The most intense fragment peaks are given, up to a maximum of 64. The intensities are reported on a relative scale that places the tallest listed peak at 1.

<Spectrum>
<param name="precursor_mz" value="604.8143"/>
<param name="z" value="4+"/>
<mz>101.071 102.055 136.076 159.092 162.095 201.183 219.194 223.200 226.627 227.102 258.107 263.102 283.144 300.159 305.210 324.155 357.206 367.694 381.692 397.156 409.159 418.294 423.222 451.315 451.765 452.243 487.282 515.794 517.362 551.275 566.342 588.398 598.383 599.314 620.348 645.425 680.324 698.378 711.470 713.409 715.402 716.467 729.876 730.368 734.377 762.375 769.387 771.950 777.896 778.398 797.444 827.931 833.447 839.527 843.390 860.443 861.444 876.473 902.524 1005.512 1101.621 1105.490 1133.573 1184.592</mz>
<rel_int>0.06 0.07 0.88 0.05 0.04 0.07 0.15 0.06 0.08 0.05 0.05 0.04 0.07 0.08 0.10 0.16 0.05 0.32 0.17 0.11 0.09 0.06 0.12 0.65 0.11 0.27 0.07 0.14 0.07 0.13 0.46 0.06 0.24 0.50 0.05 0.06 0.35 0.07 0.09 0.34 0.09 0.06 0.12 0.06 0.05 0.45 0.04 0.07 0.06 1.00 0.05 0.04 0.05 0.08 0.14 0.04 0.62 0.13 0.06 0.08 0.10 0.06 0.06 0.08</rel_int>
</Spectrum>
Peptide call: (itraq8)-M(ox)FYVPPEVQEYFDK(itraq8) (confident)
Intensity explained: 69%; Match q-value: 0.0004; Source protein: transketolase (PHATRDRAFT_29260, B7G5R3); Location: 286-299; Taxon: Phaeodactylum tricornutum; Order not fixed by the main ion series: P6-E7
Assignments:
- immonium Q, 101.07
- immonium E, 102.06
- immonium Y, 136.08
- PE internal, 227.10
- QE internal, 258.11
- FD internal, 263.10
- intact tag, 305.21
- PPE internal, 324.16
- y3++, 357.21
- VPPE internal, 423.22
- y1, 451.32
- b1, 452.24
- y2, 566.34
- b2, 599.31
- PPEVQE internal, 680.32
- b3-CH4SO, 698.38
- y3, 713.41
- y9++, 729.88
- a3, 734.38
- b3, 762.38
- y10-H2O++, 769.39
- y10++, 778.40
- b4-CH4SO, 797.44
- y11++, 827.93
- a4, 833.45
- b4, 861.44
- y4, 876.47
- y5, 1005.51
- y6, 1133.57
- b7, 1184.59

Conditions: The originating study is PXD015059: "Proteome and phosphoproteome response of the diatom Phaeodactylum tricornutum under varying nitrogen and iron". Species: Phaeodactylum tricornutum. Proteins were digested with trypsin. The peptides were measured on LTQ Orbitrap Velos.